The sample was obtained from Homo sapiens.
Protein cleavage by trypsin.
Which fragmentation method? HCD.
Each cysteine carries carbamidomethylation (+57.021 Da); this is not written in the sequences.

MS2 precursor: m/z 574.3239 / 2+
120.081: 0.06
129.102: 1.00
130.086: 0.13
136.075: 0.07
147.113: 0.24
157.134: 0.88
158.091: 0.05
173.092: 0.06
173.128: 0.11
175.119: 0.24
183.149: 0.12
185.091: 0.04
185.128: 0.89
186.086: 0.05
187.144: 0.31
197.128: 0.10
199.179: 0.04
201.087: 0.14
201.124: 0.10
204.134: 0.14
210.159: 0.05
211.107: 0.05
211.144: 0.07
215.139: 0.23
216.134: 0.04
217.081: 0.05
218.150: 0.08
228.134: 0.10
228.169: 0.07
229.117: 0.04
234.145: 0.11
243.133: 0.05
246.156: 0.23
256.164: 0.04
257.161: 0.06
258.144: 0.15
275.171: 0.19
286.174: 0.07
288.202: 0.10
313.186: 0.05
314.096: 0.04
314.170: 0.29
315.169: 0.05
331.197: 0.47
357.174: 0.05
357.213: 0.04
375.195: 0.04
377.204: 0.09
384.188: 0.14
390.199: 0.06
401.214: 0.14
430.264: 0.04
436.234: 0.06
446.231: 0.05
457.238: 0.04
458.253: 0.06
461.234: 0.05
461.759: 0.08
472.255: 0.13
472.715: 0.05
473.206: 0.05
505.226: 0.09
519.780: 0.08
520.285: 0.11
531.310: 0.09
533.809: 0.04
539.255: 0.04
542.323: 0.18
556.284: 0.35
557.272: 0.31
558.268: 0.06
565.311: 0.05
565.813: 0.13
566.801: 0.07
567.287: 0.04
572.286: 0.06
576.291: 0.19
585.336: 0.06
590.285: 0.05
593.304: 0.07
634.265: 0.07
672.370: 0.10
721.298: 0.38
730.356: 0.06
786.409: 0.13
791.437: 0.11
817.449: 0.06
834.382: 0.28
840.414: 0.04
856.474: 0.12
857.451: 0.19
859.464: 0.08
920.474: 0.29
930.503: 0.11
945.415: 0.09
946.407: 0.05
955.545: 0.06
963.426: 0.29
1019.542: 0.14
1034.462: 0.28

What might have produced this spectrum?
KVETLM[Oxidation]VPSK - very strong, 99%

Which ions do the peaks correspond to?
y(1)-H2O (129.10), y(3) (331.20), y(8) (920.47), y(3)-NH3 (314.17), y(1) (147.11), precursor-CH4SO++ (542.32), y(9) (1019.54), precursor-NH3++ (565.81), y(1)-NH3 (130.09), y(8)-CH4SO (856.47), y(2) (234.15), y(7) (791.44), y(6)-H2O (672.37), b(2)-NH3 (211.14), b(2) (228.17), b(5)++ (286.17), b(7) (817.45), y(9)-CH4SO (955.55), y(3)-H2O (313.19), b(2)-H2O (210.16), y(4) (430.26), b(3) (357.21), y(2)-H2O (216.13)

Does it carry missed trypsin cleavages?
1 left uncut: after K1.

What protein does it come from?
Kinectin (KTN1, Q86UP2), residues 180 to 189.